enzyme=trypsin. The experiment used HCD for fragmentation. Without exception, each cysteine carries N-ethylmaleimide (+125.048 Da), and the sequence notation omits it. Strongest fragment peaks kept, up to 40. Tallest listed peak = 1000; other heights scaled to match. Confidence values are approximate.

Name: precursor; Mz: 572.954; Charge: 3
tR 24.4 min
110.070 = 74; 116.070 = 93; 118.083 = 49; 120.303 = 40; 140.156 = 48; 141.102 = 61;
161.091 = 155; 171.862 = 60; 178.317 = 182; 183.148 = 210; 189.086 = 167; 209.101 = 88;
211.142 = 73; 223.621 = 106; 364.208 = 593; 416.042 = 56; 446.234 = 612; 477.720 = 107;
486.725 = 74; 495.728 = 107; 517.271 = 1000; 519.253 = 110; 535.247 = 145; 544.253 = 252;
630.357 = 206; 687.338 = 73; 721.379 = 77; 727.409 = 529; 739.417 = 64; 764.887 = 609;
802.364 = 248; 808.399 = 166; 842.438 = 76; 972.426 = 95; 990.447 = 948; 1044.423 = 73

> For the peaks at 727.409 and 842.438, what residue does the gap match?
The two peaks differ by 115.029; this matches aspartate (D), residue mass 115.027.

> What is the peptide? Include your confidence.
TSSSRPATSDPIAPSSR
Chance of being right: 99%

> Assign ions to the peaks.
y4 at 446.234; y4^2+ at 223.621; y5 at 517.271; y6 at 630.357; y7 at 727.409; y7^2+ at 364.208; y8 at 842.438; y14^2+ at 721.379; y15^2+ at 764.887; y16^2+ at 808.399; b2 at 189.086; b5 at 519.253; b7 at 687.338; b10 at 990.447; b10^2+ at 495.728; b11^2+ at 544.253; b10-18 at 972.426; b10-18^2+ at 486.725; b11-18^2+ at 535.247; a2 at 161.091; internal-PI-28 at 183.148; internal-PI at 211.142

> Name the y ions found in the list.
y4, y5, y6, y7, y8, y14, y15 and y16.

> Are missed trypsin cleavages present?
No.

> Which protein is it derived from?
Afadin-and alpha-actinin-Binding-domain containing protein (AAT19DRAFT_12212, A0A2T0AFN2, Rhodotorula toruloides), residues 549 to 565 (not unique: other genes encoding it, 1).